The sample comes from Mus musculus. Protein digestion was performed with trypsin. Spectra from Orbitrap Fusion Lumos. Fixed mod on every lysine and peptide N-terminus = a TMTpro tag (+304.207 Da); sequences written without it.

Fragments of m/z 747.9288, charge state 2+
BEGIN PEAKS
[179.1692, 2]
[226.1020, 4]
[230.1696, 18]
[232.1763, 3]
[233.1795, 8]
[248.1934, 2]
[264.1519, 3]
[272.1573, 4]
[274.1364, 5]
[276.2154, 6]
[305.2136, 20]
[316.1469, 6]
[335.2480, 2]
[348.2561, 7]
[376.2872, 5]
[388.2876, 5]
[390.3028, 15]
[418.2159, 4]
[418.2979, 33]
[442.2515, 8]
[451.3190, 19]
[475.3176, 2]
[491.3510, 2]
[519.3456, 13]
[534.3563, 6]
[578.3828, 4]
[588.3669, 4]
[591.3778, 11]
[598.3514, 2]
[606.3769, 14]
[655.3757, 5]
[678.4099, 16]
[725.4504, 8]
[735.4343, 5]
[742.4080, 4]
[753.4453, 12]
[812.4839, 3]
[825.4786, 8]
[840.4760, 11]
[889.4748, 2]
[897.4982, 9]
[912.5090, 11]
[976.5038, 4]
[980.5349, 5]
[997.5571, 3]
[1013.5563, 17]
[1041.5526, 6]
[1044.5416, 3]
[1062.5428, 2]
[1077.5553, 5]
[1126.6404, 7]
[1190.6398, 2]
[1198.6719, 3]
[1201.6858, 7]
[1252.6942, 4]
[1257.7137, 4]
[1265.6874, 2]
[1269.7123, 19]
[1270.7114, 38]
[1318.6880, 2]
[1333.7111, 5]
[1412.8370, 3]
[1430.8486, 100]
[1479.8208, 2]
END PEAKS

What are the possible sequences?
LTSFSGM[Oxidation]K
Assignment confidence: confident, 99%

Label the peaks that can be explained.
451.3190 is y1+ | 598.3514 is y2+ | 655.3757 is y3+ | 742.4080 is y4+ | 889.4748 is y5+ | 976.5038 is y6+ | 1077.5553 is y7+ | 418.2979 is b1+ | 519.3456 is b2+ | 606.3769 is b3+ | 753.4453 is b4+ | 840.4760 is b5+ | 897.4982 is b6+ | 1044.5416 is b7+ | 534.3563 is y2-CH4SO+ | 591.3778 is y3-CH4SO+ | 678.4099 is y4-CH4SO+ | 825.4786 is y5-CH4SO+ | 912.5090 is y6-CH4SO+ | 1013.5563 is y7-CH4SO+ | 588.3669 is b3-H2O+ | 735.4343 is b4-H2O+ | 980.5349 is b7-CH4SO+ | 390.3028 is a1+ | 491.3510 is a2+ | 578.3828 is a3+ | 725.4504 is a4+ | 812.4839 is a5+ | 305.2136 is tag ion